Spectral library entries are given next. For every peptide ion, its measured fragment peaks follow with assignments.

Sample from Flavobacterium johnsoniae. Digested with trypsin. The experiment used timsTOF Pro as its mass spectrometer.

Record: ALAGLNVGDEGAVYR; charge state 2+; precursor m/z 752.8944
(225.196,0.04);(242.149,0.06) = int LAG;(313.186,0.06) = b4;(338.180,0.07) = y2;(348.198,0.06);
(367.199,0.04);(387.156,0.09);(393.205,0.05);(438.235,0.05);(452.332,0.06);
(453.232,0.05);(455.260,0.05);(467.297,0.15);(469.276,0.05);(480.328,0.06);
(483.742,0.08);(495.293,0.22);(503.291,0.10);(503.733,0.10);(505.316,0.03);
(509.265,0.21);(512.285,0.07);(520.016,0.03);(523.285,0.03) = b6-NH3;(524.289,0.07);
(526.296,0.05);(540.316,0.07) = b6;(542.324,0.05);(565.317,0.19) = y5;(567.362,0.06);
(573.557,0.03);(578.334,0.08);(593.979,0.03);(594.361,0.02);(599.743,0.08);
(604.343,0.05);(617.262,0.07);(622.355,0.04) = b7-NH3;(639.388,0.09) = b7;(640.299,0.11);
(640.386,0.20);(652.319,0.07) = y13-NH3^2+;(661.326,0.21);(679.378,0.13) = b8-NH3;(687.423,0.04);
(691.386,0.05);(695.351,0.05);(721.919,0.08);(727.367,0.07);(730.381,0.06);
(734.885,0.07);(739.348,0.03);(744.385,0.08) = prec-NH3^2+;(763.433,0.03);(770.436,0.05);
(809.393,0.05) = y7;(822.442,0.05);(841.458,0.10);(864.431,0.04);(866.395,1.00) = y8;
(869.410,0.06);(903.376,0.06);(923.453,0.03) = b10-NH3;(925.441,0.02);(932.386,0.03);
(965.482,0.05) = y9;(966.470,0.19);(970.378,0.05);(975.451,0.03);(988.397,0.02);
(1003.494,0.04);(1051.503,0.04) = b12-NH3;(1062.520,0.02);(1069.531,0.04);(1079.510,0.29) = y10;
(1080.536,0.10);(1082.511,0.08);(1090.523,0.04);(1104.535,0.05);(1150.586,0.06) = b13-NH3;
(1210.599,0.04);(1249.608,0.02) = y12;(1250.599,0.07);(1251.641,0.05);(1320.650,0.04) = y13;
(1322.665,0.04);(1503.791,0.17)
Posterior probability: 99%

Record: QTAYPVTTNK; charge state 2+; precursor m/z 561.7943
(257.127,0.04);(284.122,0.11) = b3-NH3;(301.150,0.09) = b3;(304.747,0.05);(330.692,0.16);
(362.202,0.18) = y3;(369.183,0.08);(420.192,0.12);(423.709,0.12);(426.726,0.11);
(427.233,0.11);(446.220,0.07) = y4-NH3;(447.191,0.07) = b4-NH3;(463.256,0.14) = y4;(474.174,0.08);
(479.669,0.13);(483.202,0.04);(510.137,0.08);(518.291,0.07);(524.659,0.09);
(544.284,0.13);(549.294,0.12);(552.781,0.09) = prec-H2O^2+;(552.796,0.12);(553.293,0.46);
(558.757,0.10);(641.365,0.11) = y6-H2O;(642.336,0.06);(658.372,0.06);(659.374,1.00) = y6;
(666.682,0.02);(819.353,0.08);(822.424,0.08) = y7;(822.449,0.21);(832.418,0.07);
(847.401,0.05);(851.481,0.06);(879.459,0.09);(879.487,0.03);(893.469,0.14) = y8;
(924.415,0.10);(995.529,0.05);(1004.492,0.07)
Posterior probability: 99%

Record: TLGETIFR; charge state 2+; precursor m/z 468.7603
(383.194,0.10) = b4-H2O;(401.202,0.08) = b4;(425.761,0.13);(456.237,0.10);(471.302,0.09);
(536.312,0.21) = y4;(658.359,0.06);(665.375,0.08) = y5;(678.419,0.08);(704.362,0.13) = y6-H2O;
(721.864,0.02);(722.379,1.00) = y6;(722.407,0.13);(750.459,0.10);(826.503,0.06);
(835.459,0.11) = y7;(907.431,0.09)
Posterior probability: 99%

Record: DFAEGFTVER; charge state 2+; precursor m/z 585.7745
(235.107,0.27) = a2;(252.096,0.24);(263.100,0.70) = b2;(290.116,0.07);(316.127,0.07) = b3-H2O;
(334.138,0.27) = b3;(374.180,0.07);(388.057,0.14);(391.158,0.15);(391.919,0.07);
(393.067,0.07);(403.228,0.11) = y3;(406.175,0.19);(417.240,0.14);(431.156,0.21);
(440.209,0.16);(446.217,0.12) = y8-NH3^2+;(449.205,0.14);(451.194,0.14);(455.230,0.18);
(458.109,0.15);(486.295,0.10);(504.271,0.46) = y4;(516.307,0.20);(522.930,0.20);
(549.197,0.27);(557.740,0.21);(603.172,0.05);(651.289,0.16);(657.324,0.24);
(664.007,0.23);(670.285,0.21);(687.320,0.14);(691.336,0.11) = y6-NH3;(708.372,0.88) = y6;
(709.916,0.20);(710.376,0.55);(715.413,0.41);(717.370,0.16);(791.366,0.20);
(793.908,0.17);(811.900,0.16);(819.412,0.13) = y7-H2O;(820.400,0.08);(829.414,0.29);
(833.702,0.12);(835.871,0.03);(837.410,1.00) = y7;(838.377,0.15);(841.300,0.17);
(854.353,0.08);(872.401,0.06);(873.393,0.08);(890.449,0.20) = y8-H2O;(908.443,0.56) = y8;
(912.480,0.04);(1025.382,0.08);(1087.623,0.10);(1113.495,0.08)
Posterior probability: 99%

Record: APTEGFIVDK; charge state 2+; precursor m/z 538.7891
(183.121,0.04);(231.094,0.04);(243.146,0.04);(262.143,0.05) = y2;(269.158,0.05);
(273.129,0.05);(292.126,0.04);(295.140,0.10);(295.149,0.05);(317.215,0.09);
(337.121,0.05);(340.117,0.02);(349.186,0.05);(361.206,0.12) = y3;(372.207,0.04);
(381.172,0.05) = b4-H2O;(386.181,0.05);(388.650,0.06);(399.187,0.13) = b4;(417.244,0.03);
(421.170,0.06);(422.237,0.03);(429.206,0.03);(435.194,0.03);(436.194,0.09);
(437.695,0.06);(440.226,0.06);(445.741,0.09) = y8-H2O^2+;(460.216,0.04);(460.233,0.07);
(464.234,0.03);(474.291,0.03) = y4;(475.288,0.05);(487.182,0.06);(488.231,0.06);
(490.736,0.02);(502.235,0.05);(504.252,0.04);(509.168,0.05);(518.295,0.04);
(525.312,0.04);(528.249,0.02);(530.008,0.02);(530.238,0.05);(530.285,0.07);
(531.243,0.15);(531.270,0.06);(531.781,0.06);(532.260,0.06);(533.276,0.05);
(533.495,0.03);(546.181,0.05);(546.310,0.04);(560.237,0.03);(571.257,0.03);
(575.276,0.03);(576.287,0.04);(577.317,0.22);(578.318,0.24);(592.224,0.05);
(594.794,0.02);(602.305,0.04);(606.241,0.03);(621.357,0.10) = y5;(629.300,0.03);
(632.322,0.05);(633.322,0.07);(644.348,0.04);(645.321,0.05) = int PTEGFI;(655.312,0.04);
(678.388,0.07) = y6;(679.382,0.07);(680.400,0.07);(689.368,0.04);(705.280,0.06);
(705.333,0.04);(708.339,0.02);(718.303,0.05);(724.414,0.03);(759.313,0.04);
(763.359,0.04);(763.403,0.03);(774.323,0.05);(775.398,0.08);(776.398,0.13);
(807.435,0.03) = y7;(808.427,0.13);(836.439,0.03);(875.364,0.03);(890.473,0.03) = y8-H2O;
(908.424,0.04);(908.471,1.00) = y8;(912.356,0.02);(919.449,0.04);(948.420,0.04);
(954.467,0.06);(987.521,0.03) = y9-H2O;(991.361,0.05);(1005.526,0.98) = y9;(1078.494,0.30)
Posterior probability: 99%